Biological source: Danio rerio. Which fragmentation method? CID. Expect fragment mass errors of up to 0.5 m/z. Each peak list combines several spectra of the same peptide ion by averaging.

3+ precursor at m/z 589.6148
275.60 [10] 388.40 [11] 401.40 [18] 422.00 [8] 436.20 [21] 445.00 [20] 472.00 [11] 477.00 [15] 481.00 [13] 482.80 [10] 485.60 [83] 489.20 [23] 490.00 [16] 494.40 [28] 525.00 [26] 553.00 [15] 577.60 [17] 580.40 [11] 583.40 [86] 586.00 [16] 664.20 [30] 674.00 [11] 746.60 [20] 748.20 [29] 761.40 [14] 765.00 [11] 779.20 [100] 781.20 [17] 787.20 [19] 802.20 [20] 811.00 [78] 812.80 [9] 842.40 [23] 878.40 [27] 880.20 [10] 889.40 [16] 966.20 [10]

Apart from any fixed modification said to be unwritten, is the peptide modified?
Yes, this peptide has carbamidomethylation on C3 and carbamidomethylation on C12.

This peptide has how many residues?
It has 15 residues.

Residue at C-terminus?
Lysine [K].

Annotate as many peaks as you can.
664.20 is y5+, 779.20 is y6+ +D, 878.40 is y7+ +V, 583.40 is y10++ +EAS, 489.20 is b4+, 889.40 is b8+, 746.60 is b13++, 811.00 is b14++ +E, 436.20 is b8-H2O++, 485.60 is b9-H2O++

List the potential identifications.
KSC[+57.0215]ILEASVDDC[+57.0215]IEK
Certainty: 99%